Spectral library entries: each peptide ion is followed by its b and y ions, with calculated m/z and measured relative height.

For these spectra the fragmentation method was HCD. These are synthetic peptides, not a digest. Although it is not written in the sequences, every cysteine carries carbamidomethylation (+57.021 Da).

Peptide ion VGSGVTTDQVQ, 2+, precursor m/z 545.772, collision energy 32
147.076	999	y1
157.097	50	b2
244.129	30	b3
246.145	190	y2
301.151	120	b4
374.203	20	y3
400.219	90	b5
489.230	10	y4
501.267	40	b6
602.314	30	b7
691.326	20	y6
717.341	70	b8
790.394	50	y7
845.400	160	b9
944.468	50	b10

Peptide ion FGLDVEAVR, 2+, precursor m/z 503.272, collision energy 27
175.119	60	y1
205.097	340	b2
274.187	30	y2
287.171	10	y5^2
318.181	90	b3
345.224	130	y3
401.227	80	y7^2
433.208	160	b4
474.267	430	y4
532.277	40	b5
573.336	440	y5
688.362	999	y6
801.446	400	y7
858.468	629	y8

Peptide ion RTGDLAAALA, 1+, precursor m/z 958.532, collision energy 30
258.156	40	b2
315.178	30	b3
430.204	999	b4
543.289	50	b5
614.326	50	b6
685.363	60	b7
756.400	70	b8
869.484	190	b9

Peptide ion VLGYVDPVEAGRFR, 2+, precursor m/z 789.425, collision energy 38
175.119	110	y1
213.160	150	b2
270.181	230	b3
322.187	20	y2
417.733	20	y7^2
433.245	30	b4
466.259	999	y8^2
535.310	10	y4
606.347	70	y5
683.349	20	y12^2
735.390	60	y6
739.891	20	y13^2
834.458	30	y7
931.511	230	y8
1046.538	40	y9
1145.606	20	y10
1256.663	30	b12
1365.691	20	y12